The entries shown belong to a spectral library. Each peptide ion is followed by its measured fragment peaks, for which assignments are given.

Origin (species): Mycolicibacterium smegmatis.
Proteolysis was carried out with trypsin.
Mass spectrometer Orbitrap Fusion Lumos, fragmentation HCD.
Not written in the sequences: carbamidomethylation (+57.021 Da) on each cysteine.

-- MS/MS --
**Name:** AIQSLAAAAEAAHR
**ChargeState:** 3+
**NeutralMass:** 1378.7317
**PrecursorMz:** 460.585
- 129.102 9
- 136.075 9
- 157.133 100 "a2"
- 173.128 12 "int(SL-CO)"
- 175.118 41 "y1"
- 185.128 25 "b2"
- 201.123 14 "int(SL)"
- 216.097 10 "int(QS)"
- 251.067 11
- 254.149 11 "int(SLA-H2O)"
- 272.159 13 "int(SLA)"
- 288.647 12
- 312.177 28 "y2"
- 318.147 13
- 324.165 11
- 383.190 16 "b4-NH3"
- 383.214 11 "y3"
- 398.705 13 "y8++"
- 434.224 13 "y9++"
- 453.244 7
- 454.250 22 "y4"
- 475.239 26
- 569.254 26
- 576.286 52
- 583.292 30 "y5"
- 589.305 27 "y12-H2O++"
- 633.252 11
- 647.323 76
- 654.329 43 "y6"
- 668.322 9
- 725.365 54 "y7"
- 735.410 10
- 746.390 12
- 796.402 41 "y8"
- 867.438 34 "y9"
- 875.433 3
- 911.562 6
- 980.524 11 "y10"
- 990.456 3
- 1194.587 2
Confidence: almost certain, 98%

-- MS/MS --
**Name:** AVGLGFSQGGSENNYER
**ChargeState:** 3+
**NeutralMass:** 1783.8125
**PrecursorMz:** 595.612
- 147.113 23
- 164.967 23
- 169.854 17
- 171.112 69 "b2"
- 175.118 36 "y1"
- 178.209 43
- 201.122 22
- 202.609 20
- 225.997 21
- 228.133 72 "b3"
- 262.139 66
- 270.179 25 "int(VGL)"
- 304.160 31 "y2"
- 304.193 21
- 312.390 19
- 341.216 25 "b4"
- 357.067 34
- 377.035 19
- 407.194 24
- 450.192 21 "y3-NH3"
- 467.224 32 "y3"
- 492.191 23
- 568.239 25 "y10-H2O++"
- 581.264 42 "y4"
- 607.216 27
- 648.309 24
- 680.791 21
- 695.306 85 "y5"
- 708.293 27
- 719.347 31
- 747.302 24
- 779.924 35
- 798.403 32
- 820.392 42
- 887.391 27
- 911.380 31 "y7"
- 921.437 56
- 968.403 33 "y8"
- 984.967 24
- 1025.421 100 "y9"
- 1029.875 24
- 1314.516 23
Confidence: almost certain, 99%